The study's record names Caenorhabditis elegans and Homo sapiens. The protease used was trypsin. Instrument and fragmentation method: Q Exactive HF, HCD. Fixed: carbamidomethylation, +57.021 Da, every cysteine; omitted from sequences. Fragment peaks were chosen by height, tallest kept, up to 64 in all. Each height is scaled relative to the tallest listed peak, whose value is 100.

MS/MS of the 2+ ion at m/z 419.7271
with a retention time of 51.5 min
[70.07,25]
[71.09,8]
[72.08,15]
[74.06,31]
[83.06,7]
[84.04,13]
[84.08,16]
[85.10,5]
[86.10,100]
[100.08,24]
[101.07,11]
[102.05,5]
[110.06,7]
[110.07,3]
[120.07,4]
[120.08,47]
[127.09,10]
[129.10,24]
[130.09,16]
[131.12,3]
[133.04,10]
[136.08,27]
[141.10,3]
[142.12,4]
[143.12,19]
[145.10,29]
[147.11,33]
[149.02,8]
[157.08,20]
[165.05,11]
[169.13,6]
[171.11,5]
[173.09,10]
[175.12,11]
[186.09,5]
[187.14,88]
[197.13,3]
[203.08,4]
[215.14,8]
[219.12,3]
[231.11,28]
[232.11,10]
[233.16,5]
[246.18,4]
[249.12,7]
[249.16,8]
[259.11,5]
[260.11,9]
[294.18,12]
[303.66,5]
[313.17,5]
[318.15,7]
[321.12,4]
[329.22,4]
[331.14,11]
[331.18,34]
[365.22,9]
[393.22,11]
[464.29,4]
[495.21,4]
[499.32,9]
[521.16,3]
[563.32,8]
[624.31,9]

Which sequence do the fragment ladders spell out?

Precursor m/z 419.7271, charge 2+, neutral mass 837.440 Da.

y-ion ladder, read starting at the C-terminus, from H2O plus a proton (19.018):
y1 147.11: +128.09 = K
y2 294.18: +147.07 = F
y3 365.22: +71.04 = A
y4 464.29: +99.07 = V
y5 624.31: +160.02 = C(+57.02)
Intact peptide (MH+) less the final y ion: 214.14 = a mass that would fit L/I + T

What the steps support is <214.14>CVAFK; they leave the rest open.

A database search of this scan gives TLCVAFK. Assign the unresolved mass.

214.14 = TL (calculated 214.132)
Peptide mass: 837.442 Da (calculated).

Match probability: 99%
Annotated peaks:
72.08  immonium V
74.06  a1
84.08  immonium K-NH3
86.10  immonium L/I
120.08  immonium F
129.10  y1-H2O
130.09  y1-NH3
133.04  immonium C(cam)
143.12  VA-CO internal
147.11  y1
171.11  VA internal
187.14  a2
197.13  b2-H2O
215.14  b2
232.11  CV-CO internal
260.11  CV internal
294.18  y2
365.22  y3
464.29  y4
624.31  y5